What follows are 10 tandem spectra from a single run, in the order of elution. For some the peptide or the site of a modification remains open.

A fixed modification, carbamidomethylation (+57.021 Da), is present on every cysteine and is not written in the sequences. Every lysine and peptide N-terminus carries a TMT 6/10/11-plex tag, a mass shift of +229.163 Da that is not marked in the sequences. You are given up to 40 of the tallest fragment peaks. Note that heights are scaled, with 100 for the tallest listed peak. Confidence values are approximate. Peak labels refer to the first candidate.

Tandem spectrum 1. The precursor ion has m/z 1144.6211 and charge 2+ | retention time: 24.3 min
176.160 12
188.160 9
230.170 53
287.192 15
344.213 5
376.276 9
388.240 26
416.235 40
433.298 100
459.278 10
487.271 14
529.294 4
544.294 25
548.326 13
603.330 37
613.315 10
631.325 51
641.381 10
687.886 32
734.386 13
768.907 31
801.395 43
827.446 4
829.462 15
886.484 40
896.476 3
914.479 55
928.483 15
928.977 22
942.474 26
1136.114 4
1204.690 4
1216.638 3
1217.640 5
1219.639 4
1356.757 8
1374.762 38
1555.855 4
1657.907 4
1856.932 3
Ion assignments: 433.30 [y2]; 914.48 [b8]; 230.17 [cleaved tag]; 631.33 [b5]; 801.40 [b7]; 416.24 [b2]; 886.48 [a8]; 1374.76 [y9]; 603.33 [a5]; 687.89 [y9++]; 388.24 [a2]; 544.29 [b4]; 928.98 [b15++ iso1]; 928.48 [b15++]; 287.19 [b1]; 829.46 [y12++]; 487.27 [b3]; 734.39 [y5]; 548.33 [y3]; 613.32 [b5-H2O]; 641.38 [int P(+15.99)GP(+15.99)K]; 459.28 [a3]; 376.28 [y1]; 1356.76 [y9-H2O]; 1204.69 [y7]; 827.45 [int P(+15.99)GP(+15.99)KGE]; 1136.11 [precursor-NH3++]; 1657.91 [y12]; 896.48 [b8-H2O]
Best candidate: GEAGSP(+15.99)GIP(+15.99)GP(+15.99)KGEDGK [leaning]

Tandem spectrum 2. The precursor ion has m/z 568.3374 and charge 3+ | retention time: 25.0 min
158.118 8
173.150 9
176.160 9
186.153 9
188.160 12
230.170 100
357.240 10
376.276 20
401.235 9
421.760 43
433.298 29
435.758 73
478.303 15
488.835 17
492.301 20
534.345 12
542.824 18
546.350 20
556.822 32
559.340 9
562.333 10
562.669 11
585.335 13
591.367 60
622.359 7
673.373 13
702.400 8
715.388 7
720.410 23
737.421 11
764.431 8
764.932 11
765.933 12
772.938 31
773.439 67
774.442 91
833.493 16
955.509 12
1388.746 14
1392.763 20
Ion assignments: 230.17 [cleaved tag]; 435.76 [b4++]; 591.37 [y4]; 556.82 [b6++]; 433.30 [y2]; 720.41 [y5]; 492.30 [b5++]; 376.28 [y1]; 833.49 [y6]; 585.34 [b7++]; 534.35 [y3]; 562.67 [precursor-H2O+++ iso1]; 562.33 [precursor-H2O+++]; 702.40 [y5-H2O]
Best candidate: D(-18.01)GKELEGTGK [leaning]; else DGKE(-18.01)LEGTGK [doubtful]

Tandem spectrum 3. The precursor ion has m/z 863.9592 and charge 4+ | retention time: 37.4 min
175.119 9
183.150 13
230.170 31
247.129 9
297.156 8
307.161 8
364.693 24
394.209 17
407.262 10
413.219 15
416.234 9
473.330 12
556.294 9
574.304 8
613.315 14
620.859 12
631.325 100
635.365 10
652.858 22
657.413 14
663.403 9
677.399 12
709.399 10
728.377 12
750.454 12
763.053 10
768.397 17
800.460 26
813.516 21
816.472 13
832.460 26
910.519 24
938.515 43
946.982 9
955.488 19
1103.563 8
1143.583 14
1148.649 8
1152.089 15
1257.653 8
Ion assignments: 631.33 [b5]; 938.52 [b8]; 230.17 [cleaved tag]; 910.52 [a8]; 813.52 [y5]; 955.49 [y18++]; 394.21 [int PPAQ]; 768.40 [y22+++]; 1152.09 [y22++]; 613.32 [b5-H2O]; 657.41 [y4]; 1143.58 [y22-NH3++]; 473.33 [y2]; 728.38 [b6]; 635.37 [y10++]; 407.26 [y5++]; 556.29 [b4-H2O]; 946.98 [y18-NH3++]; 416.23 [b2]; 297.16 [int PAQ]; 1103.56 [y21++]; 1148.65 [b10]; 574.30 [b4]
Best candidate: GEGTGPPLPLPPAQPGAEGGGDRGAGDRPSPK picked at isotope +2 [fairly confident]
Mods: only the fixed ones
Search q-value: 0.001

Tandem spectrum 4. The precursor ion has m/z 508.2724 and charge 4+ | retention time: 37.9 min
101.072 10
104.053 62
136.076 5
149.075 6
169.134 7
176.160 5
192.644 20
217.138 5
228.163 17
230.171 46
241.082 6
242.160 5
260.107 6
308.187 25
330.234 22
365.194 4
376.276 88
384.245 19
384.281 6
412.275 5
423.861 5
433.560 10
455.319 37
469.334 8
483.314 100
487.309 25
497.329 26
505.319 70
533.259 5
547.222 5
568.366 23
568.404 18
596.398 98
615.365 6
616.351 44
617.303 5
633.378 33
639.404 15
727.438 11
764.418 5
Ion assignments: 376.28 [y1]; 505.32 [y2]; 230.17 [cleaved tag]; 616.35 [y3-NH3]; 633.38 [y3]; 497.33 [b3]; 487.31 [y2-H2O]; 308.19 [y3-H2O++]; 568.37 [b4]; 384.25 [b2]; 639.40 [b5]; 101.07 [Q immonium]; 469.33 [a3]; 615.37 [y3-H2O]; 533.26 [y7++]; 617.30 [y9++]
Best candidate: PGLAAASPAPPEAQEK + a calcium ion in place of two protons (+37.947 Da) (site open) [fairly confident]

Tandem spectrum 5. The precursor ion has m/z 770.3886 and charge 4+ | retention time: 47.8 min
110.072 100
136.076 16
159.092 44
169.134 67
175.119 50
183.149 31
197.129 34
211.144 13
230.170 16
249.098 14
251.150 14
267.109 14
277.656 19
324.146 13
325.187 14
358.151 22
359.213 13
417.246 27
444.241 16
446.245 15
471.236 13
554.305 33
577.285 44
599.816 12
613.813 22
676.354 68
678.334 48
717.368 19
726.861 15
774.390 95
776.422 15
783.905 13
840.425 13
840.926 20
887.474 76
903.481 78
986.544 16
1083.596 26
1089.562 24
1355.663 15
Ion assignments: 110.07 [H immonium]; 774.39 [y6]; 903.48 [b6]; 887.47 [y7]; 676.35 [b4]; 169.13 [int PV-CO]; 175.12 [y1]; 678.33 [b9++]; 577.29 [b3]; 159.09 [W immonium]; 197.13 [int PV]; 554.31 [y4]; 183.15 [int PI-CO]; 417.25 [y3]; 1083.60 [y9]; 1089.56 [b7]; 358.15 [int GYH]; 613.81 [b8++]; 840.93 [b12++ iso1]; 277.66 [y4++]; 717.37 [y5]; 230.17 [cleaved tag]; 986.54 [y8]; 444.24 [y7++]; 136.08 [Y immonium]; 446.25 [b2]; 726.86 [b10++]; 1355.66 [b9]; 325.19 [int PIN]; 267.11 [int HE]; 251.15 [int HL]; 249.10 [int HE-H2O]; 840.43 [b12++]; 359.21 [b1]; 324.15 [int WH]; 211.14 [int PI]; 471.24 [int IGYH]
Best candidate: ESMVVQWHEPINN(+0.98)GGSPVIGYHLER [fairly confident]; else ESMVVQWHEPIN(+0.98)NGGSPVIGYHLER [doubtful]
Mods: deamidation on N13
Error: +0.7 ppm

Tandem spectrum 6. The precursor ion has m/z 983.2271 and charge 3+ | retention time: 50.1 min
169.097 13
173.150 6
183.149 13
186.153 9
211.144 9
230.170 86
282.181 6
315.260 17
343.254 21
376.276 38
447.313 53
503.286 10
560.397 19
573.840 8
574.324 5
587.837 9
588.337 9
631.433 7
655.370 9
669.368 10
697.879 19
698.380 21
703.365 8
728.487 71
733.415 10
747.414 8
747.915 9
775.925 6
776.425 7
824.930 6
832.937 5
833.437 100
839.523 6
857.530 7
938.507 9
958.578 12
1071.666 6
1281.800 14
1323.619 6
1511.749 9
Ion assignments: 833.44 [b11++]; 230.17 [cleaved tag]; 728.49 [y5]; 447.31 [y2]; 376.28 [y1]; 698.38 [b8++ iso1]; 343.25 [b1]; 697.88 [b8++]; 560.40 [y3]; 315.26 [a1]; 1281.80 [y10]; 169.10 [int PA]; 183.15 [int PI-CO]; 958.58 [y7]; 669.37 [b7++]; 503.29 [b2]; 588.34 [b6++ iso1]; 211.14 [int PI]; 938.51 [b13++]; 747.92 [b9++ iso1]; 587.84 [b6++]; 703.37 [b4]; 747.41 [b9++]; 631.43 [y4]; 776.43 [b10++ iso1]; 857.53 [y6]; 824.93 [b11-NH3++]; 282.18 [int PAI]; 775.93 [b10++]; 1071.67 [y8]; 839.52 [y6-H2O]; 574.32 [b3]
Best candidate: ICAENKYGVGDPILTEPAIAK picked at isotope +1 [confident]
Mods: only the fixed ones
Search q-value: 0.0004

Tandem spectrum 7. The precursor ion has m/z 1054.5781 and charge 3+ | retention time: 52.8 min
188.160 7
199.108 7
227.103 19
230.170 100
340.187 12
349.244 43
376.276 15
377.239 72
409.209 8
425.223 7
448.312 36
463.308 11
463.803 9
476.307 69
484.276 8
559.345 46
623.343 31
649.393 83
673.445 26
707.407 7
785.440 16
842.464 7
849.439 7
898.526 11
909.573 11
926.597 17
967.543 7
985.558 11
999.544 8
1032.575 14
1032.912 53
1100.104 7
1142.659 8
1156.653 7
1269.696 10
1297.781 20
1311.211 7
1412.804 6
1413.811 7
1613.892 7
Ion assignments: 230.17 [cleaved tag]; 649.39 [y10++]; 377.24 [b1]; 476.31 [b2]; 1032.91 [precursor-CH4SO+++ iso1]; 559.35 [b3-CH4SO]; 349.24 [a1]; 448.31 [a2]; 623.34 [b3]; 673.45 [y4]; 1297.78 [y10]; 227.10 [int PE]; 926.60 [y6]; 785.44 [b5-CH4SO]; 376.28 [y1]; 1032.58 [precursor-CH4SO+++]; 340.19 [int PEL]; 463.31 [y2]; 985.56 [b7-CH4SO]; 909.57 [y6-NH3]; 898.53 [b6-CH4SO]; 463.80 [y6++]; 999.54 [y18++]; 842.46 [y14++]; 849.44 [b5]; 1413.81 [y11 iso1]; 199.11 [int PE-CO]; 1412.80 [y11]
Best candidate: FVM(+15.99)PELSLGASVAAEDGSVQPRPLSK picked at isotope +2 [fairly confident]
Mods: oxidation on M3
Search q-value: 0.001

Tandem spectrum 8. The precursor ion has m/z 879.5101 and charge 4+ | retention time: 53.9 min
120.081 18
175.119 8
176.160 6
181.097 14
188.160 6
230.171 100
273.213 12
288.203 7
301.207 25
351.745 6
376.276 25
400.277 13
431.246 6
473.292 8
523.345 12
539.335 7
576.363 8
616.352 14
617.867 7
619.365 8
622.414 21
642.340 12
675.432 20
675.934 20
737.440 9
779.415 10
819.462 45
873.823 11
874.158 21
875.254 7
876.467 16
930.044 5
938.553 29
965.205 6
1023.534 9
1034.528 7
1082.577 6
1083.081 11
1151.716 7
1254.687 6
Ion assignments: 230.17 [cleaved tag]; 819.46 [b11++]; 938.55 [y13++]; 301.21 [b1]; 376.28 [y1]; 622.41 [y3]; 675.93 [y8++ iso1]; 675.43 [y8++]; 120.08 [F immonium]; 616.35 [b4]; 400.28 [b2]; 523.35 [y2]; 273.21 [a1]; 1083.08 [b16++ iso1]; 779.42 [b5]; 737.44 [y4]; 473.29 [int KD]; 576.36 [y6++]; 1034.53 [b8-H2O]; 539.34 [y5-NH3++]; 1151.72 [y6]; 1082.58 [b16++]; 930.04 [y13-NH3++]
Best candidate: AVSEYVSSIKDPSNLDVVGKDVFK picked at isotope +2 [fairly confident]
Mods: only the fixed ones
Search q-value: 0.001

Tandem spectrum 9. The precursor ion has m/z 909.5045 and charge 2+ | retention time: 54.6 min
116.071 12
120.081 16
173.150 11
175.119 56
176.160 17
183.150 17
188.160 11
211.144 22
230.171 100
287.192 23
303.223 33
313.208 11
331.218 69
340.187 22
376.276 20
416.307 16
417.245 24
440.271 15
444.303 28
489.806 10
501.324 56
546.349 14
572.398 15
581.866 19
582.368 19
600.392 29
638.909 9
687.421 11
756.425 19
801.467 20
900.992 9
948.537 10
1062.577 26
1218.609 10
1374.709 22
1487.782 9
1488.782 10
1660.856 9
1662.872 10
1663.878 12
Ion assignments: 230.17 [cleaved tag]; 331.22 [b1]; 175.12 [y1]; 501.32 [b3]; 303.22 [a1]; 600.39 [b4]; 444.30 [b2]; 1062.58 [b8]; 417.25 [y3]; 1374.71 [y12]; 340.19 [int PLQ(+0.98)]; 211.14 [int PL]; 801.47 [b6]; 756.43 [y6]; 183.15 [int PL-CO]; 120.08 [F immonium]; 416.31 [a2]; 572.40 [a4]; 687.42 [b5]; 948.54 [b7]; 1488.78 [y13 iso1]; 1218.61 [y10]; 1487.78 [y13]; 900.99 [precursor-NH3++]
Best candidate: TIGVSNFNPLQ(+0.98)IER [fairly confident]
Mods: deamidation on Q11
Error: +3.2 ppm
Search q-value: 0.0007

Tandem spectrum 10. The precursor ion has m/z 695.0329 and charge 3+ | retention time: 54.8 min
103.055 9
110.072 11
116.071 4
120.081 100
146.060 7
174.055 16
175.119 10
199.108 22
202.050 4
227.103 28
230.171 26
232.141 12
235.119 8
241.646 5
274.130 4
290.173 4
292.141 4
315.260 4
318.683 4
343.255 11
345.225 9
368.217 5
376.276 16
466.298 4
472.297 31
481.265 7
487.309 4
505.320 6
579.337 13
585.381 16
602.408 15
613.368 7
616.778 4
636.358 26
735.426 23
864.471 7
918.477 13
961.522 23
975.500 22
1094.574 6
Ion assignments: 120.08 [F immonium]; 472.30 [b2]; 227.10 [int PE]; 636.36 [y6]; 230.17 [cleaved tag]; 961.52 [y9]; 735.43 [y7]; 199.11 [int PE-CO]; 975.50 [b6]; 585.38 [b3]; 918.48 [b5]; 579.34 [y5]; 232.14 [y2]; 110.07 [H immonium]; 343.26 [b1]; 175.12 [y1]; 345.23 [y3]; 235.12 [int PH]; 864.47 [y8]; 481.27 [y9++]; 241.65 [y4++]; 368.22 [y7++]; 318.68 [y6++]; 315.26 [a1]; 290.17 [y5++]; 292.14 [int GPH]
Best candidate: LEIW(+31.99)DGFPEVGPHIGR [fairly confident]
Mods: dioxidation on W4
Error: +1.5 ppm
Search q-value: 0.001

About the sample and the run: Organism of origin: Mus musculus. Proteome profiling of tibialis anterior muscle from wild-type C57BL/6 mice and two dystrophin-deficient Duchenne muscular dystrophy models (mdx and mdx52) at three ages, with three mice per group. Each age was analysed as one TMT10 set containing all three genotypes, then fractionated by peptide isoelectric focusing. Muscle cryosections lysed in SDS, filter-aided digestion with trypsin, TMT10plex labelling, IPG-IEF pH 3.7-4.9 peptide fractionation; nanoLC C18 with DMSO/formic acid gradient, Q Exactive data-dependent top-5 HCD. Sample details: strain: C57BL/6 background; material: tibialis anterior muscle; health: mixed: healthy and Duchenne muscular dystrophy models; time: 16 weeks of age; multiplexed genotypes: wild type, mdx, mdx52 (3 mice each); fraction: IEF fraction 60. Digested with trypsin. Fragmentation by HCD; spectra measured on Q Exactive.